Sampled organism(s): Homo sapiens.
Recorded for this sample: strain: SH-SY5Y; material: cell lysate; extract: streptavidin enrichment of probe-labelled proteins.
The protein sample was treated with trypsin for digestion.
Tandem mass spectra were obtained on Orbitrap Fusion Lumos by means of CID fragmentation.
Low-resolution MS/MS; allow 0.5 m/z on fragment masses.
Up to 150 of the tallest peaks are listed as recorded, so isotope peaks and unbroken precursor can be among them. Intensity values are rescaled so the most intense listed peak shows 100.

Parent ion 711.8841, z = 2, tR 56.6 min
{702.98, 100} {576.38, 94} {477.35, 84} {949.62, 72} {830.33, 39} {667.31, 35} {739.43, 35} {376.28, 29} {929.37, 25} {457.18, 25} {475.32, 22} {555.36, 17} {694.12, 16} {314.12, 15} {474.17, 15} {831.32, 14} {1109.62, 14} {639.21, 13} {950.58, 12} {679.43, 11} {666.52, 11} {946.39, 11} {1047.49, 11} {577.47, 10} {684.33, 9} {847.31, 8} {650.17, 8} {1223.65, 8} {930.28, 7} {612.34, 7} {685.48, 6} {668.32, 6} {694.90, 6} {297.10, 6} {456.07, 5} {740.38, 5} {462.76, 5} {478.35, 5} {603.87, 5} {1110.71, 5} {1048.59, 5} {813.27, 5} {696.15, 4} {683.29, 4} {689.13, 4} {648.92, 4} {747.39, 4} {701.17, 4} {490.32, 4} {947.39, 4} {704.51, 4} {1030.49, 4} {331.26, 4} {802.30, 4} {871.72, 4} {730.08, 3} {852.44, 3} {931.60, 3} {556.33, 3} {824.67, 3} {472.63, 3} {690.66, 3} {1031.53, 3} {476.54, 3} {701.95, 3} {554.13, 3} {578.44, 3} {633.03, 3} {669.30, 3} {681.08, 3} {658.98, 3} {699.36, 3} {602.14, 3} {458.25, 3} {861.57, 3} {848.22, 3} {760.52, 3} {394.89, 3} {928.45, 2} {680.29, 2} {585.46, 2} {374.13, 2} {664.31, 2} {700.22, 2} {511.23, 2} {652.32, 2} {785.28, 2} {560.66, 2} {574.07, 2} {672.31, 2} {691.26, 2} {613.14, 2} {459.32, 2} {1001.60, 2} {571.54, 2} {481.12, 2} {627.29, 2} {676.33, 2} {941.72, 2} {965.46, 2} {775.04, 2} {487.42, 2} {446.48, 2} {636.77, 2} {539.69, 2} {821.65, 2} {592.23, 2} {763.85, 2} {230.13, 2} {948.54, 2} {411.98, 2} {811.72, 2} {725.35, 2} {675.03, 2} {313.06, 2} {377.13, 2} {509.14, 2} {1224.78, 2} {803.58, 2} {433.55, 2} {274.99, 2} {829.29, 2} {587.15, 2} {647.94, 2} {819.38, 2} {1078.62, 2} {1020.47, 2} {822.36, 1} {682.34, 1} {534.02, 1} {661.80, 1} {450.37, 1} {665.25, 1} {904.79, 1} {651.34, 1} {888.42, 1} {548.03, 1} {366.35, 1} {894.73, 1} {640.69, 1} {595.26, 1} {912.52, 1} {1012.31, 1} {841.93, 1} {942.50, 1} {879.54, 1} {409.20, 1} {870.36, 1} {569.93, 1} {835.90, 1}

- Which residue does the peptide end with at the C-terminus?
  Lysine (K).

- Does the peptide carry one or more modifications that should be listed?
  Yes, this peptide carries carbamidomethylation on C4 and a TMT 6/10/11-plex tag on K10.

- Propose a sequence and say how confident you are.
  1) QANC(cam)PLYVTK(tmt) | 0.99

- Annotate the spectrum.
  702.98 -> p-18^2+ | 576.38 -> y3 | 477.35 -> y2 | 949.62 -> y6 | 830.33 -> b7-17 | 667.31 -> b6-17 | 739.43 -> y4 | 376.28 -> y1 | 929.37 -> b8-17 | 457.18 -> b4-17 | 475.32 -> y6^2+ | 555.36 -> y7^2+ | 314.12 -> b3 | 474.17 -> b4 | 831.32 -> b7-17 M+1 | 1109.62 -> y7 | 950.58 -> y6 M+1 | 946.39 -> b8 | 1047.49 -> b9 | 577.47 -> y3 M+1 | 684.33 -> b6 | 847.31 -> b7 | 1223.65 -> y8 | 930.28 -> b8-17 M+1 | 668.32 -> b6-17 M+1 | 297.10 -> b3-17 | 456.07 -> b4-18 | 740.38 -> y4 M+1 | 478.35 -> y2 M+1 | 1110.71 -> y7 M+1 | 1048.59 -> b9 M+1 | 947.39 -> b8 M+1 | 1030.49 -> b9-17 | 852.44 -> y5 | 931.60 -> y6-18 | 554.13 -> b5-17 | 458.25 -> b4-17 M+1 | 848.22 -> b7 M+1 | 928.45 -> b8-18 | 377.13 -> y1 M+1 | 1224.78 -> y8 M+1

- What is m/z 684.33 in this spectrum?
  The signal at m/z 684.33 is annotated b6: the first 6 residues (QANCPL), charge 1+.

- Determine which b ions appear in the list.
  b3, b4, b6, b7, b8 and b9.